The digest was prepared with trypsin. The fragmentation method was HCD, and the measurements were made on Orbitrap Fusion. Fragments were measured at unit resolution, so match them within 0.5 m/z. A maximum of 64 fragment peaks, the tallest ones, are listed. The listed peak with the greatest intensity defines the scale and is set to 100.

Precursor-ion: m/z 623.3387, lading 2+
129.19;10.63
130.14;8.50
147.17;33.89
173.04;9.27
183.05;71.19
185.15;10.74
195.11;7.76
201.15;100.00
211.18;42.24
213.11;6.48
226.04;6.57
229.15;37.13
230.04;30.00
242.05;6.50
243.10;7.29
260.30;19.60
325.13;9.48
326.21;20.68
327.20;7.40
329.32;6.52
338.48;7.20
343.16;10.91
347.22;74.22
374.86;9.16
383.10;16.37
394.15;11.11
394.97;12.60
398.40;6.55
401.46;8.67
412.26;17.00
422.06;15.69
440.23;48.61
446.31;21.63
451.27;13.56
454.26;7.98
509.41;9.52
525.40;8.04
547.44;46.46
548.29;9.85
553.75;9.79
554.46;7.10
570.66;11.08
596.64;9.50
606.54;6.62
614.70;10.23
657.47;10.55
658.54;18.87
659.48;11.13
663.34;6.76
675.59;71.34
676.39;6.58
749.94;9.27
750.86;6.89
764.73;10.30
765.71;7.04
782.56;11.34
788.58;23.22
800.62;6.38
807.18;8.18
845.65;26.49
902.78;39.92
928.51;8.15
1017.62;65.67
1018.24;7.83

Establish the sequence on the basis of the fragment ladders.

The precursor's neutral mass is 1244.663 Da, given m/z 623.3387 and charge 2+.

The y ions, taken from the C-terminus, build up from water plus a proton (19.018):
y1 147.17: +128.15 = K/Q
y2 260.30: +113.13 = L/I
y3 347.22: +86.92 = S
y4 446.31: +99.09 = V
y5 547.44: +101.13 = T
y6 675.59: +128.15 = K/Q
y7 788.58: +112.99 = L/I
y8 845.65: +57.07 = G
y9 902.78: +57.13 = G
y10 1017.62: +114.84 = D
From: last y ion; to: whole peptide (MH+); difference: 228.05 = a gap that fits D + L/I, or E + V, or M + P, or N + N (order open)

Here is the b series, read from the N-terminus and starting from a proton (1.007):
b2 229.15: +228.14 = a gap that fits D + L/I, or E + V, or M + P, or N + N (order open)
b 800.62: +571.47 = a stretch that the mass alone does not identify

Reading, N- to C-terminus: <228.14>DGGL(K/Q)TVSL(K/Q) (unresolved stretches are given as masses). L stands for leucine or isoleucine, which have the same mass.

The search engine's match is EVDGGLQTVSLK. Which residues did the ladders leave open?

228.14: EV, 228.111 by calculation
Total: 1244.661 Da calculated, 1244.663 Da from the precursor.

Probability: 99%
Peak annotations: y_1 147.17; y_2 260.30; y_3 347.22; y_4 446.31; y_5 547.44; y_6 675.59; y_6²⁺ 338.48; y_7 788.58; y_7²⁺ 394.97; y_8 845.65; y_9 902.78; y_10 1017.62; y_10²⁺ 509.41; b_2 229.15; b_8 800.62; y_1-H2O 129.19; y_6-H2O 657.47; b_2-H2O 211.18; b_3-H2O 326.21; b_5-H2O 440.23; a_2 201.15; precursor-H2O²⁺ 614.70; y_5 iso1 548.29; y_6 iso1 676.39